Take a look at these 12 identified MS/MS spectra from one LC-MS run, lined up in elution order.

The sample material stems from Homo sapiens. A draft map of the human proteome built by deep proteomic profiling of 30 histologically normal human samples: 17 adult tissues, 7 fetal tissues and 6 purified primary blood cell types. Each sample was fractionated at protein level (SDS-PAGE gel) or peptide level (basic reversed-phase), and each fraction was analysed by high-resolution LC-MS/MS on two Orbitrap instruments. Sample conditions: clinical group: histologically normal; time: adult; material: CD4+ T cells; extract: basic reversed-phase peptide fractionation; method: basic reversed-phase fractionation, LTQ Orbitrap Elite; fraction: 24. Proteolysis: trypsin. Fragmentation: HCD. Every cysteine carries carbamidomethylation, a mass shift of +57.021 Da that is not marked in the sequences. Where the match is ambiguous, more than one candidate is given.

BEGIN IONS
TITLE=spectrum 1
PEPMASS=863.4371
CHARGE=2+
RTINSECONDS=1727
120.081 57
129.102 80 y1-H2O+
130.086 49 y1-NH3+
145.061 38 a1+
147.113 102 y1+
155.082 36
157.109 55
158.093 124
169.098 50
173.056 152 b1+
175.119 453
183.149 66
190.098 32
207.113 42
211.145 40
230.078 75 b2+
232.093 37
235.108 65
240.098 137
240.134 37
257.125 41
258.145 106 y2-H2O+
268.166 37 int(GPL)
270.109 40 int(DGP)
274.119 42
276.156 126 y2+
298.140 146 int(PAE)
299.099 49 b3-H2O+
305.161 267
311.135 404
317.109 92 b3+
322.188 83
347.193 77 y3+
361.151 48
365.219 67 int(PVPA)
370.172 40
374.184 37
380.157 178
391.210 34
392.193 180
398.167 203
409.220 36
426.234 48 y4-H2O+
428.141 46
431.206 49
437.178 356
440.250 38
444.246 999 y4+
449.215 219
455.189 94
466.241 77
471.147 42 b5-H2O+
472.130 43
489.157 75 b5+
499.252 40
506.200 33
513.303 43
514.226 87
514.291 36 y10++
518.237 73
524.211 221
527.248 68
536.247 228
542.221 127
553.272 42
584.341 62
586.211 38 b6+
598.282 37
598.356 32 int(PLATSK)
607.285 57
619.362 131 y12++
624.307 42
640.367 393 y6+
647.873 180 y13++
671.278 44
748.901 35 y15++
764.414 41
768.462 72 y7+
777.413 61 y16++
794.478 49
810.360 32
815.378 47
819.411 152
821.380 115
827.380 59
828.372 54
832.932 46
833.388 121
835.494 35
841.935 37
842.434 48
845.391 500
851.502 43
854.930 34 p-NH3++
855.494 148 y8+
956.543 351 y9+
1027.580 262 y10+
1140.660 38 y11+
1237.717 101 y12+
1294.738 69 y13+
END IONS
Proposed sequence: [+43.0058]-EGSDGPLATSKPVPAEK (near certain)

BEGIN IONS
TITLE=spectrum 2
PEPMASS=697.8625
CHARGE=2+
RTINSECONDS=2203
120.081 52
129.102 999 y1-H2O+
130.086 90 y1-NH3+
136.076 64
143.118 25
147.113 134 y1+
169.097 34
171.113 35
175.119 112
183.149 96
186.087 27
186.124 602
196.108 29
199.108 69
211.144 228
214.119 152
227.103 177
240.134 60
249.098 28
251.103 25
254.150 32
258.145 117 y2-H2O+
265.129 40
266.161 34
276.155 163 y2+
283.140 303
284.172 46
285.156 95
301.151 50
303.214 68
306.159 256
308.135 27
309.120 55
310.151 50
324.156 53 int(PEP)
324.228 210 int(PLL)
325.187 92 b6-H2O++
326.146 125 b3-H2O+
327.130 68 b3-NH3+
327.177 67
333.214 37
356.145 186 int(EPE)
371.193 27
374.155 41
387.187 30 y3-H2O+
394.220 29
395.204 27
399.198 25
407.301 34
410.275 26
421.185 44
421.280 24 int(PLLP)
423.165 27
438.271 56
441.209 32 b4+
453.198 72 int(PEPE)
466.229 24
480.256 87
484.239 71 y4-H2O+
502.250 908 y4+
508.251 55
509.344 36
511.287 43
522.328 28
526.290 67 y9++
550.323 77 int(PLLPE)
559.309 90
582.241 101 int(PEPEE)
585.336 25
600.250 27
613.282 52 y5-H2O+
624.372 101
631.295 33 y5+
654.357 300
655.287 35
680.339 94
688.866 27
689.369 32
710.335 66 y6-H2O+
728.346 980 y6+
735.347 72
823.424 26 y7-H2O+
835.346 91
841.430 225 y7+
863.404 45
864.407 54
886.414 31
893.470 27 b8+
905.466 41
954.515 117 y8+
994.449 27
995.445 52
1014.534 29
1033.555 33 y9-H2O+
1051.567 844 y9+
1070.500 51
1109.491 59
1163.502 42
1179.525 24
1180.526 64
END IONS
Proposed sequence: [+43.0058]-DGKPLLPEPEEK (near certain)

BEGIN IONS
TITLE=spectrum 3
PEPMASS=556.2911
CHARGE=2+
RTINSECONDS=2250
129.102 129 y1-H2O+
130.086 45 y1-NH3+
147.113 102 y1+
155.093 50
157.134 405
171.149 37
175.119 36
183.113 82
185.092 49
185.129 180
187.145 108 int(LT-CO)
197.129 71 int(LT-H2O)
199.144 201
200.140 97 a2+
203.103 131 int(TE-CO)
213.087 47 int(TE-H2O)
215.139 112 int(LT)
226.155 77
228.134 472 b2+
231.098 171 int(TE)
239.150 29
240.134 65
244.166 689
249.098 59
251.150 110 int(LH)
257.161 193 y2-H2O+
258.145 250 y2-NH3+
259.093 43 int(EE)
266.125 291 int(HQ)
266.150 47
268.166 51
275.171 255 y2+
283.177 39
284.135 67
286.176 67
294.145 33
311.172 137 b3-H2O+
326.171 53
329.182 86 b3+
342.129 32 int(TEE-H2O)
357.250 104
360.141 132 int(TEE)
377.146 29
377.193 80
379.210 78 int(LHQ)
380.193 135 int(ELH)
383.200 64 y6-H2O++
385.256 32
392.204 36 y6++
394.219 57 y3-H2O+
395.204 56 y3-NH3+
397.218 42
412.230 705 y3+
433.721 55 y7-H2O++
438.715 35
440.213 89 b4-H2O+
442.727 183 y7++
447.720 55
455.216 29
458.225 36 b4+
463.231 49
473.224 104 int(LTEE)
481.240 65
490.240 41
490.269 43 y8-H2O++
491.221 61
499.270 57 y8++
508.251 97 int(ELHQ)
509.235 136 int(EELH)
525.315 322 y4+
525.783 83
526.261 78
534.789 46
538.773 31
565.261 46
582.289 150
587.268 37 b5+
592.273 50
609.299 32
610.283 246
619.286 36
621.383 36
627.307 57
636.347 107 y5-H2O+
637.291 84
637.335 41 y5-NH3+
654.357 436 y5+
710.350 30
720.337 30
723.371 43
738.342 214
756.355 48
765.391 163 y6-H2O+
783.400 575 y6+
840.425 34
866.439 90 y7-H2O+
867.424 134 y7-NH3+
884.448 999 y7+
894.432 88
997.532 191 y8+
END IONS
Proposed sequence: [+43.0058]-ALTEELHQK (near certain)

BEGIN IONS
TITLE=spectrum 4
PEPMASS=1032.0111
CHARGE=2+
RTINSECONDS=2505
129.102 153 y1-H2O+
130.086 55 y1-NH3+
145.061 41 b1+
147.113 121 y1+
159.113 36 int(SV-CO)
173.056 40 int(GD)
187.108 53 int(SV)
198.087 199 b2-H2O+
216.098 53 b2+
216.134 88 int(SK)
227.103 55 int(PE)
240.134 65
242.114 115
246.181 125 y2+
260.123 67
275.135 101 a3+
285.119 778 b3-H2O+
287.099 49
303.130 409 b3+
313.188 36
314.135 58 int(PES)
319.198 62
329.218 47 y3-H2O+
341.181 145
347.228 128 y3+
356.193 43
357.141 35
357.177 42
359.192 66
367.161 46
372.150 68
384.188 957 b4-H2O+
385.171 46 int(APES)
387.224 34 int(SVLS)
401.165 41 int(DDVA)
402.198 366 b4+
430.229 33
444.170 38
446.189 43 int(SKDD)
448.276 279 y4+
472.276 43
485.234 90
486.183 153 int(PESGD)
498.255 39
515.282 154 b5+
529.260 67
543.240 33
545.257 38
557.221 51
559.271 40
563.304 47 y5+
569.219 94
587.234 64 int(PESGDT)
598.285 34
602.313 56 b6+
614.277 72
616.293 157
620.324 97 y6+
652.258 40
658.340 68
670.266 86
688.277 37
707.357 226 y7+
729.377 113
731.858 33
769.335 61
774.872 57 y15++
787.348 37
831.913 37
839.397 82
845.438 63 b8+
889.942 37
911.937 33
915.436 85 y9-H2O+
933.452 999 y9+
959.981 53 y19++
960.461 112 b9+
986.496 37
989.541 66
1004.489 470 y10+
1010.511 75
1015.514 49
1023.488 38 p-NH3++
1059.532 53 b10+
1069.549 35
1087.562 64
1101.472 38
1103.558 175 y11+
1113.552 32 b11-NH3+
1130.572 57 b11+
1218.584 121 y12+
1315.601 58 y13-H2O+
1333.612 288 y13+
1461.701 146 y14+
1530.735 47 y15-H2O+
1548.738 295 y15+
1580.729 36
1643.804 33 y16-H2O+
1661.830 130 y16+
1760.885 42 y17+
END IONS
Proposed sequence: [+43.0058]-TASVLSKDDVAPESGDTTVK (near certain)

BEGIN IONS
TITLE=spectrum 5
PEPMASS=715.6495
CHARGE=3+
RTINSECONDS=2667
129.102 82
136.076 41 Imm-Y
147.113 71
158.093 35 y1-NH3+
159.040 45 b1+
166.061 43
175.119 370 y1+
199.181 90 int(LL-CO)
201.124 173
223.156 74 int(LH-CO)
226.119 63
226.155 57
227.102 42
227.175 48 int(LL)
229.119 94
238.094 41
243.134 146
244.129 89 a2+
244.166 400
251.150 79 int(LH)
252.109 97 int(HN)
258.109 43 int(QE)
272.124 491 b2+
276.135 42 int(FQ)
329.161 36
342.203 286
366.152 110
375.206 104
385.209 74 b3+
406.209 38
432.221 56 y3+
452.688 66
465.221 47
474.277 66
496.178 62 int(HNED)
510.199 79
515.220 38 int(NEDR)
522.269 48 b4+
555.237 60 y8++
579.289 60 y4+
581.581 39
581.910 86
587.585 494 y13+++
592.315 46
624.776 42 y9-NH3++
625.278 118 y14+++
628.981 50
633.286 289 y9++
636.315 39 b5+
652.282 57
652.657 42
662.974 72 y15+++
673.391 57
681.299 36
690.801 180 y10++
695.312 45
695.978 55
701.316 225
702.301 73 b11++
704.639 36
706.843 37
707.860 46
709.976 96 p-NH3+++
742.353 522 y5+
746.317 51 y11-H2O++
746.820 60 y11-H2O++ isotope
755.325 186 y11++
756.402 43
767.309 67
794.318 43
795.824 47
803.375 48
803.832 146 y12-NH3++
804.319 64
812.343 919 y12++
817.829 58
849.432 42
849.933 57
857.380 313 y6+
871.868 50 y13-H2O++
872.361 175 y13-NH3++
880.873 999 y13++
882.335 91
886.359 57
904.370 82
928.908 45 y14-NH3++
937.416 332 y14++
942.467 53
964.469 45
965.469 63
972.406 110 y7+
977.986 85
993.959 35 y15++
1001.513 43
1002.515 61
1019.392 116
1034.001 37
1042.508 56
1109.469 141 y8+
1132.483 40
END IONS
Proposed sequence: [+43.0058]-DLLHNEDRHDDYFQER (near certain)

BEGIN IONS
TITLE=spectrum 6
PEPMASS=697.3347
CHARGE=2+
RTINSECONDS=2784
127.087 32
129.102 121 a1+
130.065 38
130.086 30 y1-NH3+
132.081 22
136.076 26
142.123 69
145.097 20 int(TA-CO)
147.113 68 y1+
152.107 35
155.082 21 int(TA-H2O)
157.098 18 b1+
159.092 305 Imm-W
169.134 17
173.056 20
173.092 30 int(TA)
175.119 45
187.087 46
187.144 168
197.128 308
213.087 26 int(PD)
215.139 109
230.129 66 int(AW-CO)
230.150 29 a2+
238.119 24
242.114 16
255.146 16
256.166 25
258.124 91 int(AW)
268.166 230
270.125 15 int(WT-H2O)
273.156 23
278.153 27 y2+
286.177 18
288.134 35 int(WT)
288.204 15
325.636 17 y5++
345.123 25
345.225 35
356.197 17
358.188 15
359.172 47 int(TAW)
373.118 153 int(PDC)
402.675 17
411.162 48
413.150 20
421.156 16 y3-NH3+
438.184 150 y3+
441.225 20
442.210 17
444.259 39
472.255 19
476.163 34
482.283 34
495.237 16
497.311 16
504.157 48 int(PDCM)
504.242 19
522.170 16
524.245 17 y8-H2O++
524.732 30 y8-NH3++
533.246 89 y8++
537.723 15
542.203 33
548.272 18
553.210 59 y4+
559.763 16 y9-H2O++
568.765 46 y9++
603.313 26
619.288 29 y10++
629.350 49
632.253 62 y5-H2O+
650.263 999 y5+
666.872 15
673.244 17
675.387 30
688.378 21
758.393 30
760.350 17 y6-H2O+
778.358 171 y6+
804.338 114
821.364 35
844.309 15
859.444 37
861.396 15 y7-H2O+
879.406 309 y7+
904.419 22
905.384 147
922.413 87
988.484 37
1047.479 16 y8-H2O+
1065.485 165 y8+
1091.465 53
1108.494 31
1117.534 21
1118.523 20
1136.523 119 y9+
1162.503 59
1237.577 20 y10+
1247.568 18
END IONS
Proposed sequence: [+43.0058]-LTAWTKPDCMK (near certain)

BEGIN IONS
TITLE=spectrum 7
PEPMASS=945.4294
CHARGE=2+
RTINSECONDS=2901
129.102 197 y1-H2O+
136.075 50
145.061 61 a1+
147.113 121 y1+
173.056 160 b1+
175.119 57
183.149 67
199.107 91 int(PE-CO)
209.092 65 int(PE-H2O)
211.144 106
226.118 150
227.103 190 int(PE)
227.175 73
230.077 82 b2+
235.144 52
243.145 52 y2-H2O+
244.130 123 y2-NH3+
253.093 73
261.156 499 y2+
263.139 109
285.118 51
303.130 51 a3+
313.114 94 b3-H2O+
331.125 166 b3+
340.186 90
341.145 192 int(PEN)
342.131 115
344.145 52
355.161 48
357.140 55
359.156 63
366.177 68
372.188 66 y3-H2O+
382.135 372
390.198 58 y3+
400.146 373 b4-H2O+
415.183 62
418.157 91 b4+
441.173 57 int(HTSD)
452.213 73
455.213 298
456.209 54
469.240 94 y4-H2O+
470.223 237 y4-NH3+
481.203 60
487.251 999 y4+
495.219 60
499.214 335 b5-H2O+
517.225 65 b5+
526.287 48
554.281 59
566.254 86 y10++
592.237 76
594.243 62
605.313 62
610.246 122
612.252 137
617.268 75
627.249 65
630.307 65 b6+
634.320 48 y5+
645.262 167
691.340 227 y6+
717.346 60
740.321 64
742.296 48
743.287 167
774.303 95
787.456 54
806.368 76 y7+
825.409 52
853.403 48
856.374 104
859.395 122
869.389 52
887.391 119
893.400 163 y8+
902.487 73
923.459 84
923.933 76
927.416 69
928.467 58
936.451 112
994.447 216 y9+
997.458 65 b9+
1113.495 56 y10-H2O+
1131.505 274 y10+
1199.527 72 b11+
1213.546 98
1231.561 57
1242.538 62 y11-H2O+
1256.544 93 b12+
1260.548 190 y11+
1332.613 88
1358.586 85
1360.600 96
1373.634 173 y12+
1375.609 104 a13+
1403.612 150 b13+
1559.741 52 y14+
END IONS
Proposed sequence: [+43.0058]-EGTSVLEHTSDGFPENK (near certain)

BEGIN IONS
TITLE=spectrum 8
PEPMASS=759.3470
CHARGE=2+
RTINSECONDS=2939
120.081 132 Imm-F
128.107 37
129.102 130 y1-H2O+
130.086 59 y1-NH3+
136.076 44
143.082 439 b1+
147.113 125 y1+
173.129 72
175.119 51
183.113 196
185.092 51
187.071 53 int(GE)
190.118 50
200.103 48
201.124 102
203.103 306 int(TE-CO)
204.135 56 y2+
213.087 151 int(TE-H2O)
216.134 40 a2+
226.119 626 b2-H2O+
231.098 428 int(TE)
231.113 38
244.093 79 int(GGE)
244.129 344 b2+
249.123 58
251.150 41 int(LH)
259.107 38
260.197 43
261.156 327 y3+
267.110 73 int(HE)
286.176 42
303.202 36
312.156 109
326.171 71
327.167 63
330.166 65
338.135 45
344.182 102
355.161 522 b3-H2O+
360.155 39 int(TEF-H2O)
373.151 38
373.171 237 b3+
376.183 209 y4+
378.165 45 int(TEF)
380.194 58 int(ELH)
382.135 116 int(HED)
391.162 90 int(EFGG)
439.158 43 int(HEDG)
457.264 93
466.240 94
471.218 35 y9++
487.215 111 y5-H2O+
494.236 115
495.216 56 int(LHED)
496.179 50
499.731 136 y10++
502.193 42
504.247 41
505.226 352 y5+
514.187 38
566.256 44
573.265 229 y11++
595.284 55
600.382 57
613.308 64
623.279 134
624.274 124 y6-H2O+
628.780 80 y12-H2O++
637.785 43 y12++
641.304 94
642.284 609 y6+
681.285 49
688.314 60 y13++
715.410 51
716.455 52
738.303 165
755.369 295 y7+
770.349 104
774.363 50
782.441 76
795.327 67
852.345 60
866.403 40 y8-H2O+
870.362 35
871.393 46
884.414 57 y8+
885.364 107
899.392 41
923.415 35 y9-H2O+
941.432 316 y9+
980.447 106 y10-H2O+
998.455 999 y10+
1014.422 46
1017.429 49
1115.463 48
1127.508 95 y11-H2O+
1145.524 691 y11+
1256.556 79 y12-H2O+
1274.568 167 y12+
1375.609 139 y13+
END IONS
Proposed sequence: [+43.0058]-VTEFGGELHEDGGK (near certain)

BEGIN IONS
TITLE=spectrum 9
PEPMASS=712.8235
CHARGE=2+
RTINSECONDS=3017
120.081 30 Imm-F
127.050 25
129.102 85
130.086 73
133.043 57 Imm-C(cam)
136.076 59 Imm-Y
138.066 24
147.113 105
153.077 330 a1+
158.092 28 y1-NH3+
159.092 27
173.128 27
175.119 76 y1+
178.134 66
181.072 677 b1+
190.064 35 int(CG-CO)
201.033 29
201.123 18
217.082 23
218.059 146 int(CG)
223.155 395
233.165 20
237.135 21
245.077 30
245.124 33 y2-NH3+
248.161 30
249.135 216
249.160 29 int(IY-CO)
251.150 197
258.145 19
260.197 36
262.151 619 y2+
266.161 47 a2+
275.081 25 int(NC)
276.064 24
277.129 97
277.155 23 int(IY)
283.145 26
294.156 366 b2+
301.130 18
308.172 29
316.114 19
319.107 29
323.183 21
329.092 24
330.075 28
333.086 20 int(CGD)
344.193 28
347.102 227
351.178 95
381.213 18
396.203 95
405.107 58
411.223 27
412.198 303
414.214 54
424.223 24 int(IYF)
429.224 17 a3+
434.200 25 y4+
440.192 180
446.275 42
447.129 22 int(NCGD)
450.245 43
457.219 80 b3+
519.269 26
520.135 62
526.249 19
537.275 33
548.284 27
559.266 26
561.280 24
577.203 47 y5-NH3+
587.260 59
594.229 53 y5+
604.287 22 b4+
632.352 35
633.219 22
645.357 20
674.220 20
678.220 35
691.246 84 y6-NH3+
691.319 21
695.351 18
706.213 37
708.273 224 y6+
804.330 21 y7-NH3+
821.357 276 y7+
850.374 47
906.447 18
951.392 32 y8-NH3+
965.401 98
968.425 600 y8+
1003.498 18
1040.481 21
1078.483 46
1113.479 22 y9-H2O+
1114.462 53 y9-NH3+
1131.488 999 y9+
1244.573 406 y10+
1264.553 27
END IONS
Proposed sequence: [+43.0058]-HIYFINCGDSR (near certain)

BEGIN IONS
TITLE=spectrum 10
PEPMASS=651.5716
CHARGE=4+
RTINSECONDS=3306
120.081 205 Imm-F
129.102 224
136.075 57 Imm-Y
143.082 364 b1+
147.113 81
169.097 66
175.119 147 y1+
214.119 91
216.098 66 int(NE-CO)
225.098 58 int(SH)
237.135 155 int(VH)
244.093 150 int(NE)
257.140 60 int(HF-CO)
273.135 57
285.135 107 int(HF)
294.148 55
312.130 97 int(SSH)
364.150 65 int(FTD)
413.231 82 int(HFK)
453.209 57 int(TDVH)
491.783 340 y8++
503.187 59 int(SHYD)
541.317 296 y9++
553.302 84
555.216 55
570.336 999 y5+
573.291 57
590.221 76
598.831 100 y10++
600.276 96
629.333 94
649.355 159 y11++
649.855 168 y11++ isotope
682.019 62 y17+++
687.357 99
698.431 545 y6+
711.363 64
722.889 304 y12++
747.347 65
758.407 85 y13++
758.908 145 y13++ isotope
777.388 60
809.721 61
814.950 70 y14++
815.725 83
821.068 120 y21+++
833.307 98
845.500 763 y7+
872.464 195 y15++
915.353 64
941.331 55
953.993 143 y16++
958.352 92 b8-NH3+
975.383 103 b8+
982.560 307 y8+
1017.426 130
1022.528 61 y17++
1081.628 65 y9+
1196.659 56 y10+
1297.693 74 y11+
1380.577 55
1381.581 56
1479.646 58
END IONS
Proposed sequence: [+43.0058]-VNESSHYDLAFTDVHFKPGQIR (near certain)

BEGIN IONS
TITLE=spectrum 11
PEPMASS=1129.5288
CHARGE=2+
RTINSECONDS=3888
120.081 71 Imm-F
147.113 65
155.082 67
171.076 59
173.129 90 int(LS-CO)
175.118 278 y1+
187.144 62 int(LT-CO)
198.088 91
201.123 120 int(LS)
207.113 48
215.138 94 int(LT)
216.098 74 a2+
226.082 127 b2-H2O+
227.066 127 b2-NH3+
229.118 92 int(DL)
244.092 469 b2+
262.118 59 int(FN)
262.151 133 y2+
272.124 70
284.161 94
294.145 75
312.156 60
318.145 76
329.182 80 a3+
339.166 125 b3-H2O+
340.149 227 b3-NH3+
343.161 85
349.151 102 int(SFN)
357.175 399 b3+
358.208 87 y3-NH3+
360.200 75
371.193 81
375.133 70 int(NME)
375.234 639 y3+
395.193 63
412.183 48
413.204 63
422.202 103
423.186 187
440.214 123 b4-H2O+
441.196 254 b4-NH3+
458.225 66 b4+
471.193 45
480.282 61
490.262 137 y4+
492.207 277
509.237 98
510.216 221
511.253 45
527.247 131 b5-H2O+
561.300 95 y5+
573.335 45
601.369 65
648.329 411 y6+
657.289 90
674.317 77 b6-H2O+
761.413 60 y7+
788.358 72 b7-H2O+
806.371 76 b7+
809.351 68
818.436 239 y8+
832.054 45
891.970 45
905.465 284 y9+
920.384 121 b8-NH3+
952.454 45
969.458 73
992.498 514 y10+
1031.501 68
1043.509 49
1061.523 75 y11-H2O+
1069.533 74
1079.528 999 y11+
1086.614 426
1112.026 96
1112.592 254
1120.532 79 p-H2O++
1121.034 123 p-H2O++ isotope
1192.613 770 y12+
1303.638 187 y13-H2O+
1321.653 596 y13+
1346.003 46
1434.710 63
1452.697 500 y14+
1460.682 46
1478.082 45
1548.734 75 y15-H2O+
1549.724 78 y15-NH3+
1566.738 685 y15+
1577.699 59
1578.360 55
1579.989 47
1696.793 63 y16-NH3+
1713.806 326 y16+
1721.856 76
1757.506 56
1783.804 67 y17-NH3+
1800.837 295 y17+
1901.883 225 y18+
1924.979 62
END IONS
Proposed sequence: QDLTSFNMELSSSGISADLSR (near certain)

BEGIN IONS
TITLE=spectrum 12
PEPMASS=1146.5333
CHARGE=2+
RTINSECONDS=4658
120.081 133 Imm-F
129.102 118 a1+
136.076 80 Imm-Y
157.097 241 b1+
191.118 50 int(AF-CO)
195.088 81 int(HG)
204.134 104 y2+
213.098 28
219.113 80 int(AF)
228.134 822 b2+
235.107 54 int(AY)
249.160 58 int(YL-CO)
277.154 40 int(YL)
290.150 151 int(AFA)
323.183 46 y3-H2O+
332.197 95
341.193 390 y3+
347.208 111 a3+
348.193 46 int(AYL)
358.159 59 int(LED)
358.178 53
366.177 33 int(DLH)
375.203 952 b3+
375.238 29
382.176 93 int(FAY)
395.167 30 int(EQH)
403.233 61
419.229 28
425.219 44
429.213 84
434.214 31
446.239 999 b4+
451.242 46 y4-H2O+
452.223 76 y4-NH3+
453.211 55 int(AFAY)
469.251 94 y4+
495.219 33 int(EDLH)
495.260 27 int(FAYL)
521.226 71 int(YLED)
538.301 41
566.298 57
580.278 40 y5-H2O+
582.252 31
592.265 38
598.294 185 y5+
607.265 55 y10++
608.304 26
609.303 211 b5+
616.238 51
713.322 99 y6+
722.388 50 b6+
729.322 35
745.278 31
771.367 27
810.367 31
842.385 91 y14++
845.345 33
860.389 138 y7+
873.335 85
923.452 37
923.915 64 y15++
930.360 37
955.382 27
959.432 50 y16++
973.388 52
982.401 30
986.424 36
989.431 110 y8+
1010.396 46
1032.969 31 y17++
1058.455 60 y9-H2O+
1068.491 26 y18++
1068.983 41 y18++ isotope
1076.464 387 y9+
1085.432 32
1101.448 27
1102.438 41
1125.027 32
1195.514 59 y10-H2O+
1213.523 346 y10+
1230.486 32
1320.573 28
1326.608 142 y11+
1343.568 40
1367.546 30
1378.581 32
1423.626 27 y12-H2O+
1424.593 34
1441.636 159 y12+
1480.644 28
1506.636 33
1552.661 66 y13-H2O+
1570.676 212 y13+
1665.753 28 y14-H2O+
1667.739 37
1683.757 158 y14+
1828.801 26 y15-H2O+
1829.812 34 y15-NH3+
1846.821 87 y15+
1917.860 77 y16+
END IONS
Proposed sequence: [+43.0058]-LAFAYLEDLHSEFDEQHGK (near certain)